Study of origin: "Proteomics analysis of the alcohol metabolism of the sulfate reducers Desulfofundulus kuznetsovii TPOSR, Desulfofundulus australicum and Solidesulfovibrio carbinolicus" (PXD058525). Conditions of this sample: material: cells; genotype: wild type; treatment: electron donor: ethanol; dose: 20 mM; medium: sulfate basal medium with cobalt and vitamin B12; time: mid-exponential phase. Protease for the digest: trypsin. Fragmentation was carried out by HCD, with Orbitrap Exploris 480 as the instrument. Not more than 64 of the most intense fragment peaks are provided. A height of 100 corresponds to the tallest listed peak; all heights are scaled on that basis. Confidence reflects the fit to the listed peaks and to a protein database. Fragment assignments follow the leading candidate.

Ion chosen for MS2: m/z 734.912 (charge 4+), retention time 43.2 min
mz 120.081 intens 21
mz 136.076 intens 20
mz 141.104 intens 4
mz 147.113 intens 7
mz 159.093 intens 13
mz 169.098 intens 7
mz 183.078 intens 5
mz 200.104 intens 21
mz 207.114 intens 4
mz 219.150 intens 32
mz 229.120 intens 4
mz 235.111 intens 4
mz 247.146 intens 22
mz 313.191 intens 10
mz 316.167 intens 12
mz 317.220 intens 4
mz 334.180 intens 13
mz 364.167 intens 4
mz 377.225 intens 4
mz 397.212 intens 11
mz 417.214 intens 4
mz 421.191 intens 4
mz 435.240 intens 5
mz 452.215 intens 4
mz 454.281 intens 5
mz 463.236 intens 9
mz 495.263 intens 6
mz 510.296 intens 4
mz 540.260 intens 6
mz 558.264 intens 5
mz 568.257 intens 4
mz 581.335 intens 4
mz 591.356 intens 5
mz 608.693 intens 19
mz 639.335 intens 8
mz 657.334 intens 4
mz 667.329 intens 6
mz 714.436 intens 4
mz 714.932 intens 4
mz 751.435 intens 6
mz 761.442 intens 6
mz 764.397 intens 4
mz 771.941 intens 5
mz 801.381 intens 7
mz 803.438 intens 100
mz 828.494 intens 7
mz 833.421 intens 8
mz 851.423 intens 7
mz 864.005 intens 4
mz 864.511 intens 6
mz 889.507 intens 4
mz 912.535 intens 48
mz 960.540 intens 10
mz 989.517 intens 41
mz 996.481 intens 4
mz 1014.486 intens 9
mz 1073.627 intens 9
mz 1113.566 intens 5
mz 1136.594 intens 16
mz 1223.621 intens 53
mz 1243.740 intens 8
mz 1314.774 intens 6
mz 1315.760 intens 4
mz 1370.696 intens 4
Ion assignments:
- y1, 147.113
- y3, 317.220
- y4, 454.281
- y7, 761.442
- y8, 889.507
- y9, 960.540
- y10, 1073.627
- y12, 1243.740
- y13, 1314.774
- y14^2, 714.436
- y15^2, 771.941
- y16^2, 828.494
- y17^2, 864.005
- y18^2, 912.535
- y18^3, 608.693
- b2, 200.104
- b3, 313.191
- b8, 764.397
- b9, 851.423
- b10, 1014.486
- b11, 1113.566
- b2-NH3, 183.078
- b9-H2O, 833.421
- b10-H2O, 996.481
- int LPEG, 397.212
- int PEGPA, 452.215
- int PALDL, 510.296
- int PALDLA, 581.335
- immonium Y, 136.076
- y14^2 isotope, 714.932
- y17^2 isotope, 864.511
Interpretation: AQLPEGPASYVPALDLAGLIAQGHIHGLK
Match probability: 0.99
Mods: none
Molecular formula: C134H214N36O38
Theoretical neutral mass: 2935.5920 Da
Intensity explained: 38%
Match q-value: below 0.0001
From protein: Hydroxylamine reductase (hcp, A0A4P6I3Q1)
Probable co-eluting peptide: VFSFWPDTIMVK [z=2] - b2 247.146, b3 334.180, y3 377.225, y5 591.356, b5 667.329, y7 803.438, y8 989.517, y9 1136.594, y10 1223.621, y11 1370.696